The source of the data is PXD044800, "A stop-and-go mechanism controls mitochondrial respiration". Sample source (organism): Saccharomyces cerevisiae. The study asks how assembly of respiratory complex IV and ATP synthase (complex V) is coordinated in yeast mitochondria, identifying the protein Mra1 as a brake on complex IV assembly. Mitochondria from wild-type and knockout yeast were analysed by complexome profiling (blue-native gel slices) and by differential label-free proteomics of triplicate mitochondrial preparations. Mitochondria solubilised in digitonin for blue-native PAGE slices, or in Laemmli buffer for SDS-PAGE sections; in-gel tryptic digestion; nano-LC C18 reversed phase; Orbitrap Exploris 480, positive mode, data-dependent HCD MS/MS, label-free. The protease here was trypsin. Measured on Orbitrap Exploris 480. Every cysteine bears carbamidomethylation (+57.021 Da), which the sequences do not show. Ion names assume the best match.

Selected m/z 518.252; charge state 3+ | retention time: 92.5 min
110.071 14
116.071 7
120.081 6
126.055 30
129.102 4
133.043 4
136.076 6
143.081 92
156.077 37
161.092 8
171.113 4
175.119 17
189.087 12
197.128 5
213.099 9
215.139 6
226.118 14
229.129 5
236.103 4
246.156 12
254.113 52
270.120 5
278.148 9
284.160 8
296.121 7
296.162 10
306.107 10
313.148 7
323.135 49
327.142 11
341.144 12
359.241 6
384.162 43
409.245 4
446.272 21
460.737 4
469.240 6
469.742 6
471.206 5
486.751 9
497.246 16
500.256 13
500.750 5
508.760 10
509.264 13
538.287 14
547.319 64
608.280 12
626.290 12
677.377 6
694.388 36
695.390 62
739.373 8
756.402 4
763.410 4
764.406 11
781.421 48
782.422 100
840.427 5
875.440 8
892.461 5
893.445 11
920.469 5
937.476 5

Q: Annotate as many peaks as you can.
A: imm(H) 110.07; imm(C(cam)) 133.04; y1 156.08; a2 161.09; b2 189.09; y2 213.10; y3 270.12; internal PPT-18 278.15; b3-18 284.16; internal PPT 296.16; y4 327.14; y5 384.16; internal PPTI 409.25; y10^2+ 469.24; y10^2+ 13C 469.74; y6 497.25; y11-18^2+ 508.76; internal PPTIE 538.29; y7-18 608.28; y7 626.29; y8 739.37; y9 840.43; y10 937.48

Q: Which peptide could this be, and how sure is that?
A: STLGCPPTIEIGGGGH (prob. 99%)